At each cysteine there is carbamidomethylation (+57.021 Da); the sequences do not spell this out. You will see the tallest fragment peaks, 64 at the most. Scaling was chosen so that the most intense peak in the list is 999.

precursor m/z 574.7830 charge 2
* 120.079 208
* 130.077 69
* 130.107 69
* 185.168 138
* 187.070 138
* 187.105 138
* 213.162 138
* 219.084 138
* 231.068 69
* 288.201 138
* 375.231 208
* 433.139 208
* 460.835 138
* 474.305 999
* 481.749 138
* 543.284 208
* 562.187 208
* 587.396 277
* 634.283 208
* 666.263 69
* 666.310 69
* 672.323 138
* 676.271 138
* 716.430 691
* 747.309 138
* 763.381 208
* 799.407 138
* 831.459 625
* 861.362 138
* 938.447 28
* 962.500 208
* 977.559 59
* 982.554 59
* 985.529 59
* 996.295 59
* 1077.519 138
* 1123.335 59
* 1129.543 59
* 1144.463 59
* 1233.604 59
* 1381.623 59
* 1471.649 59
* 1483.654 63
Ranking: {"ADMDEIVSIR": "99%"}
Calculated monoisotopic mass: 1147.5543 Da
Error: -2.5 ppm
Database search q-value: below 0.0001
Neutral mass: 1147.551 Da
Order taken from the database: I9-R10
Peak assignments: 474.305: y4, 716.430: y6, 831.459: y7, 587.396: y5, 375.231: y3, 433.139: b4, 562.187: b5, 962.500: y8, 187.070: b2, 288.201: y2, 481.749: y8++, 861.362: b8, 1077.519: y9

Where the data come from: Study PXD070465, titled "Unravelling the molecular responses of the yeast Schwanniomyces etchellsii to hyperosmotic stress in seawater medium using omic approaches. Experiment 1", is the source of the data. Recorded for this sample: organism: Schwanniomyces etchellsii; strain: CECT 11406; material: yeast cells. Proteolysis was carried out with trypsin. The mass spectrometer used for acquisition was TripleTOF 6600+.